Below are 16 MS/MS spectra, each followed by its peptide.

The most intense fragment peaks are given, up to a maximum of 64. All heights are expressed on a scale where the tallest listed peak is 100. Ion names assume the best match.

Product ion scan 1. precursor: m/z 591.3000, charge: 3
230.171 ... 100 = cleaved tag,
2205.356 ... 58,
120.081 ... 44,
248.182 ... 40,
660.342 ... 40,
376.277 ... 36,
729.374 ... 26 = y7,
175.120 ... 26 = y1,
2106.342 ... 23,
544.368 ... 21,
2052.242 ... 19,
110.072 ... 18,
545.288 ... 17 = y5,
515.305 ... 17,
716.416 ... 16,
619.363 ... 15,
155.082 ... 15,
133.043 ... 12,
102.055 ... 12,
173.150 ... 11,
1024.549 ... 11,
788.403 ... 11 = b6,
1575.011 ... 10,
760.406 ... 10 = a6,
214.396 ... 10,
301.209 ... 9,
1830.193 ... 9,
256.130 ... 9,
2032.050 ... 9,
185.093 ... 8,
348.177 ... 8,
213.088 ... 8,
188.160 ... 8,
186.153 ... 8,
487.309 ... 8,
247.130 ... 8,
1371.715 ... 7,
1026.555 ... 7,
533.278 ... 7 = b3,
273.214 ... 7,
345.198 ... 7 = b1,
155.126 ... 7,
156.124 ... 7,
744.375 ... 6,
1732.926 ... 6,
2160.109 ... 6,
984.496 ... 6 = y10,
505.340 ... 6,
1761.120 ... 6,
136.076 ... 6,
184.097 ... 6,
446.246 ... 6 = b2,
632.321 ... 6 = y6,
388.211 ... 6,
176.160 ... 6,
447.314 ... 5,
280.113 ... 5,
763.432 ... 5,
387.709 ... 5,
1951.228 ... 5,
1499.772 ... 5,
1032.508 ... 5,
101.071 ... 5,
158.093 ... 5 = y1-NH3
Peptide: [TMT6plex]-DTSGPTPGTPSPAMAR
Certainty: very likely
Alternative assignments: -

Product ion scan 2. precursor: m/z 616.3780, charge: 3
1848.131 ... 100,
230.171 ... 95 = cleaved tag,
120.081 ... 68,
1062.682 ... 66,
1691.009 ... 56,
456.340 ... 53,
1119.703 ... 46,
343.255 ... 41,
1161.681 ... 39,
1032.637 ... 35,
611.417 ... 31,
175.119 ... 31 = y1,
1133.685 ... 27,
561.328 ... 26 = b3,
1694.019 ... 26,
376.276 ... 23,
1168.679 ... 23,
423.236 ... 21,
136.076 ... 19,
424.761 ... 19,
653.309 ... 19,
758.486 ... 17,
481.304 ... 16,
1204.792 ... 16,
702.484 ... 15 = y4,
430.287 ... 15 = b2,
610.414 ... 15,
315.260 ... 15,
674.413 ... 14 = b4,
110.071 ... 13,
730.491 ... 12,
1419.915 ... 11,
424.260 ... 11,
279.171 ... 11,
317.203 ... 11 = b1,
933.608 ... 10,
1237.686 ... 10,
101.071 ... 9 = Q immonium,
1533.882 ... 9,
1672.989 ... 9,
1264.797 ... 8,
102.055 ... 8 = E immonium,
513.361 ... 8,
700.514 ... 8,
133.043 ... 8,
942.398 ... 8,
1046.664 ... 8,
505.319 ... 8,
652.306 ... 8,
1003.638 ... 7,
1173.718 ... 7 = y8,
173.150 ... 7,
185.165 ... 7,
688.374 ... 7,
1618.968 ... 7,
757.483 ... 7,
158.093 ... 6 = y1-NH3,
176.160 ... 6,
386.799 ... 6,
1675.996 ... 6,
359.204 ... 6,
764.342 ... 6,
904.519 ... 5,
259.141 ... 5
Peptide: [TMT6plex]-SLMIQTLEAVK[TMT6plex]R
Certainty: very likely
Alternative assignments: -

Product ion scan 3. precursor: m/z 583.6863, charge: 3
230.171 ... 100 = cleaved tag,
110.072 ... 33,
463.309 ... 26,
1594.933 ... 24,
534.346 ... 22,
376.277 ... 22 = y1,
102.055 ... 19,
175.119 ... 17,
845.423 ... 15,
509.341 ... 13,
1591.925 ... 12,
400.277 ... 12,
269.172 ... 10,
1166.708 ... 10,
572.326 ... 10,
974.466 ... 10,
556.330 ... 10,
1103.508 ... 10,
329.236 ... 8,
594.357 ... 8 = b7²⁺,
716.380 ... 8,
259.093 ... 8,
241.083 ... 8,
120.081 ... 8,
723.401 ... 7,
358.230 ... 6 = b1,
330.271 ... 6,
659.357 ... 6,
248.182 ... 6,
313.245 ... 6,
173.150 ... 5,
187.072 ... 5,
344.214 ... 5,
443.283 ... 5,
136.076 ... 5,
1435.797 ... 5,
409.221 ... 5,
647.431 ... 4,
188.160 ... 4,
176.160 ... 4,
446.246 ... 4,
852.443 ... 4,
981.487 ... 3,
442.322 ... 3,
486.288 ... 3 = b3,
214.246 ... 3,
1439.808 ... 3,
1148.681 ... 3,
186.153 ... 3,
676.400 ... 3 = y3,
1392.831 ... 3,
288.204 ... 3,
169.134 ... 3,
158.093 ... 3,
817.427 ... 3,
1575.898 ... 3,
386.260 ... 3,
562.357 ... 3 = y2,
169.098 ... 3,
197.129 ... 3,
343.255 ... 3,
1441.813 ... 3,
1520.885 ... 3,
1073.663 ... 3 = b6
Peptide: [TMT6plex]-QGAVMK[TMT6plex]NWK[TMT6plex]
Certainty: very likely
Alternative assignments: -

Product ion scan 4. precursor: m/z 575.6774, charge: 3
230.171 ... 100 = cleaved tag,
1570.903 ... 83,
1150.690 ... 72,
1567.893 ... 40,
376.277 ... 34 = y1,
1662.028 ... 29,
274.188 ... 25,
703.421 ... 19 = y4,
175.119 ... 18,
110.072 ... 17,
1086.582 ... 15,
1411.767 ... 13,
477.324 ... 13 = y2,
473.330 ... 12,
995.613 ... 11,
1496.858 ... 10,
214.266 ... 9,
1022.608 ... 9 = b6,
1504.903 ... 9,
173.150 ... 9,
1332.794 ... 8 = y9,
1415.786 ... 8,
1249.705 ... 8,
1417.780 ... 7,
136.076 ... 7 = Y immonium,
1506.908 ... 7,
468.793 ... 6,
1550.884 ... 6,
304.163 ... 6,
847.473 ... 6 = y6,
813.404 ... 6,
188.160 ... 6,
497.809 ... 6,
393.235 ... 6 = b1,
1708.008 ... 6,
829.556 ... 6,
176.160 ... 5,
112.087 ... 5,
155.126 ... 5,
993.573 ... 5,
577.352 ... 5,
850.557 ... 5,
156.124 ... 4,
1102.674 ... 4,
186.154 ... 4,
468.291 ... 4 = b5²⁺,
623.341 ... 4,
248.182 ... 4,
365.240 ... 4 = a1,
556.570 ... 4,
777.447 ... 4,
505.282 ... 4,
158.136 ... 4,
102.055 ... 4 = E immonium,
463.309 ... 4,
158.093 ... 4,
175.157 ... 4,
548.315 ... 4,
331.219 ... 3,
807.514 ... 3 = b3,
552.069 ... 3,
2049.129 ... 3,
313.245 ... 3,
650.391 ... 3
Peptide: [TMT6plex]-YGK[TMT6plex]AGSPETK[TMT6plex]
Certainty: very likely
Alternative assignments: -

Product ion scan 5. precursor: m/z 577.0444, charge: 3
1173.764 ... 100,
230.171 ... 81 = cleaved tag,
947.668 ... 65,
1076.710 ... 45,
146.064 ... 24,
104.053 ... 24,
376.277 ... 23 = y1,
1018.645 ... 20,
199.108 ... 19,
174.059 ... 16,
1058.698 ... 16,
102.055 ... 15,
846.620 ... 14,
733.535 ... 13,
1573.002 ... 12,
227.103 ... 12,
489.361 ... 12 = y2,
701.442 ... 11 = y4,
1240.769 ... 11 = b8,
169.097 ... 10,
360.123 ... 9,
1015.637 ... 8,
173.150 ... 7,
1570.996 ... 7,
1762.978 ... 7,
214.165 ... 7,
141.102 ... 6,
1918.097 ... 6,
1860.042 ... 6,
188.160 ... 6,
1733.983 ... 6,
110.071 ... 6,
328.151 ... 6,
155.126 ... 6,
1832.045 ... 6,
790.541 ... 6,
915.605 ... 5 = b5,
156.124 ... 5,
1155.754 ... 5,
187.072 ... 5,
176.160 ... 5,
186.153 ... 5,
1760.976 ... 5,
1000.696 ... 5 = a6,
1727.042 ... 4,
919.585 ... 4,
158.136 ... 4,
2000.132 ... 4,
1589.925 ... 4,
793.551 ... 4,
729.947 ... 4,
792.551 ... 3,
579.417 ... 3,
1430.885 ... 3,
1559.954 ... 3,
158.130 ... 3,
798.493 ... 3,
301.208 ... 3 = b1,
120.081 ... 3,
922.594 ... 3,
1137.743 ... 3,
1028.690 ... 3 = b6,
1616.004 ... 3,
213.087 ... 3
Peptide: [TMT6plex]-AGLSK[TMT6plex]LPDLK[TMT6plex]
Certainty: very likely
Alternative assignments: -

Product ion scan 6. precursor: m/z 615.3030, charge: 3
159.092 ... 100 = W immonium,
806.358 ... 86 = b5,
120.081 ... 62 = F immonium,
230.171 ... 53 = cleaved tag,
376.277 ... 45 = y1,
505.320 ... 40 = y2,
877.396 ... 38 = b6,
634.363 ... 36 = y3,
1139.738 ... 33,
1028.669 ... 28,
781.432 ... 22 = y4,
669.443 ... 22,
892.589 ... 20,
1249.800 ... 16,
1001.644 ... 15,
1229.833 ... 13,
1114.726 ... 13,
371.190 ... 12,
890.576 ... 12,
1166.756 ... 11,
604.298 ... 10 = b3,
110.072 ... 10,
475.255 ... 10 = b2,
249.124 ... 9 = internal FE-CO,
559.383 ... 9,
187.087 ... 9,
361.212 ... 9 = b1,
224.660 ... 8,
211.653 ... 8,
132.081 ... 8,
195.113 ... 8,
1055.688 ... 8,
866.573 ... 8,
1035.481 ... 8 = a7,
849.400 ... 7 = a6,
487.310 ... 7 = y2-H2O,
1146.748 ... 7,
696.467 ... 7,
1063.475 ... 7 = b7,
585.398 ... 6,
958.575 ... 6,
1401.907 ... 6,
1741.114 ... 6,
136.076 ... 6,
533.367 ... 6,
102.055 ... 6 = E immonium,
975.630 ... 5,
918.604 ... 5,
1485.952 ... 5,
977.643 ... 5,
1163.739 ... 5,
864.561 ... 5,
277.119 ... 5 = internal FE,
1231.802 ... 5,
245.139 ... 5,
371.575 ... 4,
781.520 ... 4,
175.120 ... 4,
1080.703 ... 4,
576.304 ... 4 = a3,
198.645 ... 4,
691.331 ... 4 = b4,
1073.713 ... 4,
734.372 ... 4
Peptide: [TMT6plex]-MNESDAWFEEK[TMT6plex]
Certainty: near certain
Alternative assignments: -

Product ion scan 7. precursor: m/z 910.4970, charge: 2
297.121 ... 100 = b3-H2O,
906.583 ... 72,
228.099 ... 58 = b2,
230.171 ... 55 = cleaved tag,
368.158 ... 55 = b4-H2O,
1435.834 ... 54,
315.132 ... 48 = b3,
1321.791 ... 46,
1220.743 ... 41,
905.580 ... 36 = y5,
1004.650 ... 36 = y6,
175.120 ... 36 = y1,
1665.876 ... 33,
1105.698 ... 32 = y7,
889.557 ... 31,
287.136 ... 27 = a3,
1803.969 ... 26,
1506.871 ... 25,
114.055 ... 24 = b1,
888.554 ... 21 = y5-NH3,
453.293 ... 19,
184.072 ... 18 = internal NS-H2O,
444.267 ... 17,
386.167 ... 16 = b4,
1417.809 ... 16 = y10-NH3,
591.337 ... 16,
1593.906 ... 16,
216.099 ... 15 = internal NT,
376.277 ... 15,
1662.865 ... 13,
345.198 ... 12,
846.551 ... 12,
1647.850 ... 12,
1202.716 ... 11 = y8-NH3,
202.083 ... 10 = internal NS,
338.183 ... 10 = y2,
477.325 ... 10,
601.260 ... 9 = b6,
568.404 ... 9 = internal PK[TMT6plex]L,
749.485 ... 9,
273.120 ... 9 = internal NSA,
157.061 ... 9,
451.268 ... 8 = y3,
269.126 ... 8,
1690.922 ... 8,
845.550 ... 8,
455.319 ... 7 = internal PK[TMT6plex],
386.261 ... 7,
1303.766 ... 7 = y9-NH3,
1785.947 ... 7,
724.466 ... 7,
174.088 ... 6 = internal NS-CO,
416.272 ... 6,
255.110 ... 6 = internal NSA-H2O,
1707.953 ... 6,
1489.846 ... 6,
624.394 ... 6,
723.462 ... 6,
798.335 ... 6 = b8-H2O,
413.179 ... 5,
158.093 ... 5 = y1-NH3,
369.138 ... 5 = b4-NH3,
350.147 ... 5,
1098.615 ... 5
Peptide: [Acetyl]-ANSANTNTVPK[TMT6plex]LYR
Certainty: near certain
Alternative assignments: -

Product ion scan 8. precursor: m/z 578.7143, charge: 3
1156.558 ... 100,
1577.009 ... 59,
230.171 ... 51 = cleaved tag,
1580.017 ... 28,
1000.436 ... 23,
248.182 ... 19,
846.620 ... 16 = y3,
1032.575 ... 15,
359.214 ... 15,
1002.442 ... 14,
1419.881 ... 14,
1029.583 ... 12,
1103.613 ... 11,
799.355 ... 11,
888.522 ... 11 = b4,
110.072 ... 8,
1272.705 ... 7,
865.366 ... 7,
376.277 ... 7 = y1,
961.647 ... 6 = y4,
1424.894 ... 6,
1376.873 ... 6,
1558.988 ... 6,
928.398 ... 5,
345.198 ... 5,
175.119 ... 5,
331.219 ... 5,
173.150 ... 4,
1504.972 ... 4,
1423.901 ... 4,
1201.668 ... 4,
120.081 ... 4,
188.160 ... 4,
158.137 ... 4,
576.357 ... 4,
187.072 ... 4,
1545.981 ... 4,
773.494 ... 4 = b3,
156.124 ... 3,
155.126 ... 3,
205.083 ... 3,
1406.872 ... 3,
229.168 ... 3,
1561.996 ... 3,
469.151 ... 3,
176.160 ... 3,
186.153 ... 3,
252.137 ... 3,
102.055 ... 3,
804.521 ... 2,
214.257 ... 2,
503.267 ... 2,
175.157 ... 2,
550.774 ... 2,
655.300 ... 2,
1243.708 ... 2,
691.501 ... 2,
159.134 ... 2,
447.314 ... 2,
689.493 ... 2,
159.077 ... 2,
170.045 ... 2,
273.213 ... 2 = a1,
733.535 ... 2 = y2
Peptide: [TMT6plex]-AK[TMT6plex]DDIK[TMT6plex]K[TMT6plex]
Certainty: very likely
Alternative assignments: -

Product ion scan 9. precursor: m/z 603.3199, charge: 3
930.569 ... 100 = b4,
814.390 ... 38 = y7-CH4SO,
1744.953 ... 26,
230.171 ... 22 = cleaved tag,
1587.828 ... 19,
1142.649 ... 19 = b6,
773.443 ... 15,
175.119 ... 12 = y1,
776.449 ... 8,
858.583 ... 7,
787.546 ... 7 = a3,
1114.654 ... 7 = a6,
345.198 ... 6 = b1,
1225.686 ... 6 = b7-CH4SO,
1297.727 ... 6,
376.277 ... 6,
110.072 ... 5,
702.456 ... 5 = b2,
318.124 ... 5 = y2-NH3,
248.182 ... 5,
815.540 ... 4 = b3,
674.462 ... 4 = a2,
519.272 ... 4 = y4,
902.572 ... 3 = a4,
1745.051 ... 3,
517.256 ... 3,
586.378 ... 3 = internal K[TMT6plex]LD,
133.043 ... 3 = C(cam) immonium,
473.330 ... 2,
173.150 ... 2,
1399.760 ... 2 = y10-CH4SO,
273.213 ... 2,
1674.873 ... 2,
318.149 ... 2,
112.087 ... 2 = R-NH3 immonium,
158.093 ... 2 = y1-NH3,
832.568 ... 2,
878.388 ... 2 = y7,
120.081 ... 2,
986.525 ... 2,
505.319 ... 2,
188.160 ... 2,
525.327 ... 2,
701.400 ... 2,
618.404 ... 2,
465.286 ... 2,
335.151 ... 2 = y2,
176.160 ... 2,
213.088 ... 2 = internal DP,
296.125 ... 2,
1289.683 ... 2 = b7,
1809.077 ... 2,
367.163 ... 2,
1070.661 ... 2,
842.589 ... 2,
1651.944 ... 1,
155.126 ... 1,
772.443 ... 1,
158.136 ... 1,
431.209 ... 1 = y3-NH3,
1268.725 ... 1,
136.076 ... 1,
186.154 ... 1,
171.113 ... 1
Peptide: [TMT6plex]-DK[TMT6plex]LDPDM[Oxidation]ALC[Carbamidomethyl]R
Certainty: near certain
Alternative assignments: -

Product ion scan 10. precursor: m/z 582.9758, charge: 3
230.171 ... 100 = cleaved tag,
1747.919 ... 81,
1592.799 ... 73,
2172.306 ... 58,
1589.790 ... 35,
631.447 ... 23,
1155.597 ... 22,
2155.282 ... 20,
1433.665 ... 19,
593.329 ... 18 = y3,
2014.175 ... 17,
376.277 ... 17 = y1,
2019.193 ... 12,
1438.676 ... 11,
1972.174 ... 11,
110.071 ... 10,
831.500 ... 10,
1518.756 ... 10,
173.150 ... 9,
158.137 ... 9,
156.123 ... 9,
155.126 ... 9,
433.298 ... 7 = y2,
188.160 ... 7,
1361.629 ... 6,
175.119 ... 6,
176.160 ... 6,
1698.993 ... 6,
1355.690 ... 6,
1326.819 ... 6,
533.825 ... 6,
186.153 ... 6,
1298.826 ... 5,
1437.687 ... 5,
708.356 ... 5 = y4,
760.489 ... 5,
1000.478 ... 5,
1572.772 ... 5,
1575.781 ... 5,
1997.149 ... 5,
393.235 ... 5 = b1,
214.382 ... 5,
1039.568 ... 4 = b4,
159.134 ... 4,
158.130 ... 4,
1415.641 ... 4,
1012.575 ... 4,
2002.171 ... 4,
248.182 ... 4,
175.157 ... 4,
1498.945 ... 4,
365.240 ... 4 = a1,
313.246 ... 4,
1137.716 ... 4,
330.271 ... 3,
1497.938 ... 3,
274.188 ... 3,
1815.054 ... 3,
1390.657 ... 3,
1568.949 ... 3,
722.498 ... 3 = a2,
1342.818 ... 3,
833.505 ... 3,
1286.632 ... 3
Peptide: [TMT6plex]-YK[TMT6plex]C[Carbamidomethyl]EDC[Carbamidomethyl]GK[TMT6plex]
Certainty: very likely
Alternative assignments: -

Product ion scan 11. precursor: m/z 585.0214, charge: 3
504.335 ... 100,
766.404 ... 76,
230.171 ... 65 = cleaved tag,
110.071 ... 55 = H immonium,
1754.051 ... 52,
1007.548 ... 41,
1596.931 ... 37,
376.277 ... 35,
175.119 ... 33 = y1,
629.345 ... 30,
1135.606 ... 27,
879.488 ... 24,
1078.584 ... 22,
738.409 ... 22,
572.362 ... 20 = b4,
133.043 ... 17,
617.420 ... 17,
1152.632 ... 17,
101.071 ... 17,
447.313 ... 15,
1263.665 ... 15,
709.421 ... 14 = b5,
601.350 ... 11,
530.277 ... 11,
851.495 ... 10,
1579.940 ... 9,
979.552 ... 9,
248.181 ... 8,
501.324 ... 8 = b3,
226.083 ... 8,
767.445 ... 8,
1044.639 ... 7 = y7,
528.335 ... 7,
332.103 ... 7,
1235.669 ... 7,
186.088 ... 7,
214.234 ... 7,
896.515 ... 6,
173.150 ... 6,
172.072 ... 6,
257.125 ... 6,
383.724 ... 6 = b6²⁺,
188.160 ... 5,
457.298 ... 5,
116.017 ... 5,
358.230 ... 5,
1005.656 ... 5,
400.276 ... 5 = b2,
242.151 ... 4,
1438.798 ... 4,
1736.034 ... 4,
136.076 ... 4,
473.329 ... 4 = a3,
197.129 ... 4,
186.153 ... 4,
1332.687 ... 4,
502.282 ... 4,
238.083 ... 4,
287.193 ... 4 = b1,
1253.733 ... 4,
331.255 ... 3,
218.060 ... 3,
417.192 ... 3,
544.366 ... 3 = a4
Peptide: [TMT6plex]-GLTAHGINIK[TMT6plex]DR
Certainty: near certain
Alternative assignments: -

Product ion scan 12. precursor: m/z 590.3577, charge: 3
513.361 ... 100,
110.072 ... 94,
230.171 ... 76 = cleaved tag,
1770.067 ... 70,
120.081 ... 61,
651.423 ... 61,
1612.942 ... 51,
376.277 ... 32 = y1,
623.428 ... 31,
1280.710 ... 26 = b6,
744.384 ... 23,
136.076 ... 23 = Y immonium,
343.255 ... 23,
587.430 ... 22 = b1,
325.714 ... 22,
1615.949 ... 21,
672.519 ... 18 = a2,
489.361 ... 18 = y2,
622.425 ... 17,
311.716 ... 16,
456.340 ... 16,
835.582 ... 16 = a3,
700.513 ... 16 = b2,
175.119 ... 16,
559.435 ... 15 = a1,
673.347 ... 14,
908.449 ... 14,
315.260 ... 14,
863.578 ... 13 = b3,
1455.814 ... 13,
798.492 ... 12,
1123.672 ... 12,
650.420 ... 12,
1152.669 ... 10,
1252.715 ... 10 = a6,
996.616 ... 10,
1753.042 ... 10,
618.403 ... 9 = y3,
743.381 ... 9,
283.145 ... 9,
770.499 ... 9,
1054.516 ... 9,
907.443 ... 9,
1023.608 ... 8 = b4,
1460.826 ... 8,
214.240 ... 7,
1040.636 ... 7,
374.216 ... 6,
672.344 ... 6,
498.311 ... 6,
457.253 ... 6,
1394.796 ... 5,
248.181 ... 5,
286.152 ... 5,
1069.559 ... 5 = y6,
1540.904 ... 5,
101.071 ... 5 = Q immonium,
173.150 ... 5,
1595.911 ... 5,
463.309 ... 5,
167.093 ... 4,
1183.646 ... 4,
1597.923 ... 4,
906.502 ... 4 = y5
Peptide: [TMT6plex]-K[TMT6plex]LYC[Carbamidomethyl]QELK[TMT6plex]
Certainty: near certain
Alternative assignments: -

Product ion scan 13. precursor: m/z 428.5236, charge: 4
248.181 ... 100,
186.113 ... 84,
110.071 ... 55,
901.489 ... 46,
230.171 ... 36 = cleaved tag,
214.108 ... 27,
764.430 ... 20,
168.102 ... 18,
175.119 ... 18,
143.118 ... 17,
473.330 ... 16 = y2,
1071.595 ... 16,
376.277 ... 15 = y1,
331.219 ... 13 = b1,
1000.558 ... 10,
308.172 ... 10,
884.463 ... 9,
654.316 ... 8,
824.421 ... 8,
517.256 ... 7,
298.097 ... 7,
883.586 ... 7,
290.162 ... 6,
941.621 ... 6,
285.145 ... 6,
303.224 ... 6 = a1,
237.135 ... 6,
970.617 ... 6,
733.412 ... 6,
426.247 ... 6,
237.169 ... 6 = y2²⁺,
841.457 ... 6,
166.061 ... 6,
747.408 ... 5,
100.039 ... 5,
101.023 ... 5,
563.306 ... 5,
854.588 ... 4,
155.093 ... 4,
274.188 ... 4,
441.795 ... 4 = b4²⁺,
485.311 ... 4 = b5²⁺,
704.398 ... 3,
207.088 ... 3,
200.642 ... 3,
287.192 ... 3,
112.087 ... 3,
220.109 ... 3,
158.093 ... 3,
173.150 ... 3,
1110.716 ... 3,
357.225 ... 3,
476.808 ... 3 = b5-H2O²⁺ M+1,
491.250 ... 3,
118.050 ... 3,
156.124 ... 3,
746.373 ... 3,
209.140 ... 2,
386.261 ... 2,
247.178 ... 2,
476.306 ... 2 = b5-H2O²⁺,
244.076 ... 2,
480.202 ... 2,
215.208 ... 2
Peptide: [TMT6plex]-TPPK[TMT6plex]SPATPK[TMT6plex]
Certainty: very likely
Alternative assignments: -

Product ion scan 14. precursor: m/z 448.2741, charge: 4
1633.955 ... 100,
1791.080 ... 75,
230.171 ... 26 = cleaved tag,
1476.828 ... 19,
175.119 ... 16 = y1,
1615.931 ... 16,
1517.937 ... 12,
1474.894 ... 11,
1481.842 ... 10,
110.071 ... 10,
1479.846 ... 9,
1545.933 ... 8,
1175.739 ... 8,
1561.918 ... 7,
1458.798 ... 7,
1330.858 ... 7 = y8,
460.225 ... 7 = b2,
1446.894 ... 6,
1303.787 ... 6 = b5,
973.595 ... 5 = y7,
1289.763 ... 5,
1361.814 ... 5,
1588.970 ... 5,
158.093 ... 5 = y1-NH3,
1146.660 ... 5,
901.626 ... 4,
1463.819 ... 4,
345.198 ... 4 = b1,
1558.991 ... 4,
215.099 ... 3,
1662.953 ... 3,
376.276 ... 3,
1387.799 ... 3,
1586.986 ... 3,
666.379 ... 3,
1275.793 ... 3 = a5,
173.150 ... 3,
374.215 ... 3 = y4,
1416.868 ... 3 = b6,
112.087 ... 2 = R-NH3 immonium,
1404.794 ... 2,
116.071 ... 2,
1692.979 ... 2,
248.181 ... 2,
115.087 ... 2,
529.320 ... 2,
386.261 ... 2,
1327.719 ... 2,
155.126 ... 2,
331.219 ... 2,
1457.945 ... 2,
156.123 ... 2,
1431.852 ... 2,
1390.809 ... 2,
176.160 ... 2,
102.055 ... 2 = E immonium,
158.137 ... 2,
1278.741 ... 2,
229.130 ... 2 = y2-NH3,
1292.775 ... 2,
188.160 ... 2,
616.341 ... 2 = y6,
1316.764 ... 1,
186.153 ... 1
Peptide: [TMT6plex]-DDK[TMT6plex]K[TMT6plex]ELGAAR
Certainty: near certain
Alternative assignments: -

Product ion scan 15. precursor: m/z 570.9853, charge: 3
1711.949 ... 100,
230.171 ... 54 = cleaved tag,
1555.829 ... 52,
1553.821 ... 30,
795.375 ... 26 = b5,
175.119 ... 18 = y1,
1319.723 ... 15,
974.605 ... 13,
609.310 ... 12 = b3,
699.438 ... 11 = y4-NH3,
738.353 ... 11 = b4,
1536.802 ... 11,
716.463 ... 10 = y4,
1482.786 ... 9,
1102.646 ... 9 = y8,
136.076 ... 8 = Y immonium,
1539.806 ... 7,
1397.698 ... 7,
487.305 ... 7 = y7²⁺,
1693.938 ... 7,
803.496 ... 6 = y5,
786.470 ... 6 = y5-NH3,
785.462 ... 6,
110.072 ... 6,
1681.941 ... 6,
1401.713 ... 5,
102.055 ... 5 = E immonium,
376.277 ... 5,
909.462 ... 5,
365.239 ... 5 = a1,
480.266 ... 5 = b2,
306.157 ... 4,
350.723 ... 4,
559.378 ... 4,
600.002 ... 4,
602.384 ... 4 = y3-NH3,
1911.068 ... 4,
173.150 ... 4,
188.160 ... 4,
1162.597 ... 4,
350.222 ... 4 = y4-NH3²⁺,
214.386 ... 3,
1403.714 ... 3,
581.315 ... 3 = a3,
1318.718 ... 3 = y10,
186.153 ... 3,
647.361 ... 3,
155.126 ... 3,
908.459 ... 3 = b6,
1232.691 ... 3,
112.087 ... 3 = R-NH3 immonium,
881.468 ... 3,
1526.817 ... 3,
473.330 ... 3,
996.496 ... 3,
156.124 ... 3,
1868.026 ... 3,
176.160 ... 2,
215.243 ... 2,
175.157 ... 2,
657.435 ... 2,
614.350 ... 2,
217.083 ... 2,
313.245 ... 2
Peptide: [TMT6plex]-YSEEGLSPSK[TMT6plex]R
Certainty: near certain
Alternative assignments: -

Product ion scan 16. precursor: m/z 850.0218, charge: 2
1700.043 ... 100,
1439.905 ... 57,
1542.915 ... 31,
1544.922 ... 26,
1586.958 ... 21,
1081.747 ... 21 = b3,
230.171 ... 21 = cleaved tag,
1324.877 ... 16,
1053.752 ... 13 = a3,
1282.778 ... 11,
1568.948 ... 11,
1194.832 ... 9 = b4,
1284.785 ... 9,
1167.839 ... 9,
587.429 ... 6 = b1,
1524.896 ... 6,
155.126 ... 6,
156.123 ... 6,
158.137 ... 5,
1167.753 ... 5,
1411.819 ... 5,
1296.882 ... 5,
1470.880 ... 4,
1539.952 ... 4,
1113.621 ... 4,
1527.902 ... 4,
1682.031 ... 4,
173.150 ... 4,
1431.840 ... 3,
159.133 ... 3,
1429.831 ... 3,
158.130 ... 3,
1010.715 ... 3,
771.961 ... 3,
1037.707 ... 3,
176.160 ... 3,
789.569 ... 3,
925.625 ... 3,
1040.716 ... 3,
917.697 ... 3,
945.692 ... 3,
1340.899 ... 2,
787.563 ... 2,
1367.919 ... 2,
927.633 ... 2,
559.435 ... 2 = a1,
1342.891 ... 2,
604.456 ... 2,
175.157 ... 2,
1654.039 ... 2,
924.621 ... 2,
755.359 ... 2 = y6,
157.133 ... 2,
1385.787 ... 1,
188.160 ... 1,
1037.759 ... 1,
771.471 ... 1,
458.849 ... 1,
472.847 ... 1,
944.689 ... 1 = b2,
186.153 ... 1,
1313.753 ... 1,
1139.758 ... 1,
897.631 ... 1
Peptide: [TMT6plex]-K[TMT6plex]K[TMT6plex]HLEDEL
Certainty: very likely
Alternative assignments: -

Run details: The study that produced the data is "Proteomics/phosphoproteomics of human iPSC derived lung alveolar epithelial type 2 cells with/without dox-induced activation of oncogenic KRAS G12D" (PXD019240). The sample was prepared from Homo sapiens. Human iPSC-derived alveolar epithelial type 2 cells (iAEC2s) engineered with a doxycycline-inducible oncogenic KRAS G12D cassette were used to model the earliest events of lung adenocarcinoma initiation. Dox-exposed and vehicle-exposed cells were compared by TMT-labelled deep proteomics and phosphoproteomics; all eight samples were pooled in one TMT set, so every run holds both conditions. The protease used was trypsin. Source instrument: Q Exactive HF-X. The peak lists were processed by MaxQuant, which moves fragments of known charge to their 1+ m/z.